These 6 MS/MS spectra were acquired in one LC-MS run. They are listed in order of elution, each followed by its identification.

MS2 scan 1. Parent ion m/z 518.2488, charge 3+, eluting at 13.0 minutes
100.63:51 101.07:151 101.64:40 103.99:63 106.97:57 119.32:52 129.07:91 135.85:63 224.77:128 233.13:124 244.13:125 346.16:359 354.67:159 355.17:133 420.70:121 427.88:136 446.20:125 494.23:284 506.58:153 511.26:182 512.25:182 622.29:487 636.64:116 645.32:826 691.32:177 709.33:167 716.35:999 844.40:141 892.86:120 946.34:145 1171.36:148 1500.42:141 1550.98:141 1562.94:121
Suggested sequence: HLGGEQSQAGAPEGSK (fairly high)
Chemical formula: C63H101N21O25 | Matched intensity: 63%
Peak identities:
ion	m/z
y7	645.32
y8	716.35
y9	844.40
b5	494.23
b6	622.29
b7	709.33
b7++	355.17
b7-H2O	691.32
b7-H2O++	346.16
b9-NH3++	446.20
parent-H2O+++	512.25
int AG	129.07
immonium Q	101.07

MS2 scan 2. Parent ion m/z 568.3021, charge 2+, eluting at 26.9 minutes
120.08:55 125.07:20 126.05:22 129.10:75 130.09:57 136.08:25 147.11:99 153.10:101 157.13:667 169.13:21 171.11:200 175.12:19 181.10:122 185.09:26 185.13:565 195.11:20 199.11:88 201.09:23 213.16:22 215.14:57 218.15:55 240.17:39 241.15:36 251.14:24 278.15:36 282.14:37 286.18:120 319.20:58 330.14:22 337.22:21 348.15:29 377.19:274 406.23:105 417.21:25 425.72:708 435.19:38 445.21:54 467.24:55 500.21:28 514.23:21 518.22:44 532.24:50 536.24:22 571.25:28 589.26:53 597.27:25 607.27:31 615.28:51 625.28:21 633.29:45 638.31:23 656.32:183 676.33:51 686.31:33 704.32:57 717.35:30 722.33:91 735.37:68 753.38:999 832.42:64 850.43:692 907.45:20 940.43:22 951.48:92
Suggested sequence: ALTPPSYSTAK (high)
Chemical formula: C51H82N12O17 | Matched intensity: 85%
Peak identities:
ion	m/z
y1	147.11
y2	218.15
y3	319.20
y4	406.23
y6	656.32
y7	753.38
y7++	377.19
y8	850.43
y8++	425.72
y9	951.48
b2	185.13
b3	286.18
y1-H2O	129.10
y1-NH3	130.09
y6-H2O	638.31
y7-H2O	735.37
y8-H2O	832.42
y9-H2O++	467.24
a2	157.13
int TP-CO	171.11
int TP-H2O	181.10
int PS	185.09
int PP	195.11
int TP	199.11
int LT	215.14
int PPS	282.14
int PSY-H2O	330.14
int PSY	348.15
int PSYS	435.19
int PPSY	445.21
int PPSYS	532.24
int PSYST	536.24
int PSYSTA	607.27
int PPSYST	633.29
immonium Y	136.08

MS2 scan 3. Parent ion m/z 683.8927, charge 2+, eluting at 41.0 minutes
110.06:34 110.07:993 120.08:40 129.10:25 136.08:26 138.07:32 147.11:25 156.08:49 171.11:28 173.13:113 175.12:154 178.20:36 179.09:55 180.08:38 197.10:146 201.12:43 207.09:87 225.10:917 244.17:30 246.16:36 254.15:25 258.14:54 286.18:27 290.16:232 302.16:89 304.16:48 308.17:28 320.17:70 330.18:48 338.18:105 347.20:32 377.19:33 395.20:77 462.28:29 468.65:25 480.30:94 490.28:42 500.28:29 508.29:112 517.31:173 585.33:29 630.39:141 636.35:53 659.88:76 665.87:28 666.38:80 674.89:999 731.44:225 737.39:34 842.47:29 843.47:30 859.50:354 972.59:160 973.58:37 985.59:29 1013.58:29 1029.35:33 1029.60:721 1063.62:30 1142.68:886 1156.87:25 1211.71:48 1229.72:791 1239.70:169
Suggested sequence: HSLGLQTLGLTAR (high)
Chemical formula: C59H103N19O18 | Matched intensity: 84%
Peak identities:
ion	m/z
y1	175.12
y2	246.16
y3	347.20
y5	517.31
y6	630.39
y7	731.44
y8	859.50
y9	972.59
y10	1029.60
y11	1142.68
y12	1229.72
b2	225.10
b3	338.18
b4	395.20
b5	508.29
b6	636.35
b7	737.39
y3-NH3	330.18
y5-NH3	500.28
y8-NH3	842.47
y12-H2O	1211.71
b2-H2O	207.09
b3-H2O	320.17
b4-H2O	377.19
b5-H2O	490.28
a2	197.10
a5	480.30
parent-H2O++	674.89
int SL-CO	173.13
int SL	201.12
int SLG	258.14
int LTA	286.18
immonium H	110.07

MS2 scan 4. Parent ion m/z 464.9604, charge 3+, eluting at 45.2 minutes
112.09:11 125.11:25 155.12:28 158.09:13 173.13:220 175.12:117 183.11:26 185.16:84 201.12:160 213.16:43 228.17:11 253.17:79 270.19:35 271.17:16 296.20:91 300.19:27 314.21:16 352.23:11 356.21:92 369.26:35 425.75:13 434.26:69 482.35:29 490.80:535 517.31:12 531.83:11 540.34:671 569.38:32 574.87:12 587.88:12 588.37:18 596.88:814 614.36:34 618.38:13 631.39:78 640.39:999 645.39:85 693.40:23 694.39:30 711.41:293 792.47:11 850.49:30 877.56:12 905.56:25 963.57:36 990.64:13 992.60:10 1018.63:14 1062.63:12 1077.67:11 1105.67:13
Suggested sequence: LSLVLRPPGTALR (high)
Chemical formula: C63H113N19O16 | Matched intensity: 91%
Peak identities:
ion	m/z
y1	175.12
y5	517.31
y6	614.36
y7	711.41
y7++	356.21
y8++	434.26
y9++	490.80
y10++	540.34
y11++	596.88
y12++	640.39
b2	201.12
b3	314.21
b11	1105.67
y1-NH3	158.09
y2-H2O	270.19
y2-NH3	271.17
y7-H2O	693.40
y7-NH3	694.39
y8-NH3	850.49
y8-NH3++	425.75
y9-NH3	963.57
y10-NH3	1062.63
y11-H2O++	587.88
y12-H2O++	631.39
b2-H2O	183.11
b3-H2O	296.20
a2	173.13
a11	1077.67
int LV-CO	185.16
int LV	213.16
int SLV	300.19
int VLR	369.26
immonium R-NH3	112.09

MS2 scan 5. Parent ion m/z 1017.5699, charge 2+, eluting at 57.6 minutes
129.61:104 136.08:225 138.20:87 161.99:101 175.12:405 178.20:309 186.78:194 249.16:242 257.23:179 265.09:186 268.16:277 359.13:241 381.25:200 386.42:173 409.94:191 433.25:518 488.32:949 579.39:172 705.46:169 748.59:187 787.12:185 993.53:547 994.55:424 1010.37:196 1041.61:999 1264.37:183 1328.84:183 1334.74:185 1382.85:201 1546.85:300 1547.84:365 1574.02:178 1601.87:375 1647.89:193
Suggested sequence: LYRPAVLLDGAVYDLSIR (fairly high)
Chemical formula: C94H152N24O26 | Matched intensity: 54%
Peak identities:
ion	m/z
y1	175.12
y4	488.32
y9	993.53
y12	1334.74
y15	1601.87
b3	433.25
b9	1041.61
b14	1546.85
a2	249.16
int PAV	268.16
int PAVL	381.25
immonium Y	136.08

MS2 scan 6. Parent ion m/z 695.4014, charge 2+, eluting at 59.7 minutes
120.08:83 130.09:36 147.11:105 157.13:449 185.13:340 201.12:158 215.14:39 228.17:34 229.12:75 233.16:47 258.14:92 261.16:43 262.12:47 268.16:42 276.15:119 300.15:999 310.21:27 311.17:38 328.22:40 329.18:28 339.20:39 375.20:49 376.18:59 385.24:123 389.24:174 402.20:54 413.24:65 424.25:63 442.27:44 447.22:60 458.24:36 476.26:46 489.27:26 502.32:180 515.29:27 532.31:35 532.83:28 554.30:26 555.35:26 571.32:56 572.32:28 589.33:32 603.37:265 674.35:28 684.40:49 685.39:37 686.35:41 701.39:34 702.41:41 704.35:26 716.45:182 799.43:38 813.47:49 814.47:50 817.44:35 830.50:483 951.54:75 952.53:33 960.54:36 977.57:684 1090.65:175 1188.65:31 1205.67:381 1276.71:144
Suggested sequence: LADLFNLTLLEK (high)
Chemical formula: C65H108N14O19 | Matched intensity: 86%
Peak identities:
ion	m/z
y1	147.11
y2	276.15
y3	389.24
y4	502.32
y5	603.37
y6	716.45
y7	830.50
y8	977.57
y9	1090.65
y10	1205.67
y11	1276.71
b2	185.13
b3	300.15
b4	413.24
b6	674.35
y1-NH3	130.09
y2-H2O	258.14
y7-NH3	813.47
y8-NH3	960.54
y10-NH3	1188.65
a2	157.13
a4	385.24
int DL-CO	201.12
int LT	215.14
int DL	229.12
int LF-CO	233.16
int LF	261.16
int FN	262.12
int LTL-H2O	310.21
int NLT-H2O	311.17
int LTL	328.22
int NLT	329.18
int LFN	375.20
int DLF	376.18
int NLTL	442.27
int ADLF	447.22
immonium F	120.08
y7-NH3 13C	814.47

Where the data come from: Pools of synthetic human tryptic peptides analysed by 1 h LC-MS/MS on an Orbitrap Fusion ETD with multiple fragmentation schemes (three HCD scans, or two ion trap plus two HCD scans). Sample conditions: run type: standard. Tandem mass spectra were obtained by HCD. Origin: chemical peptide synthesis.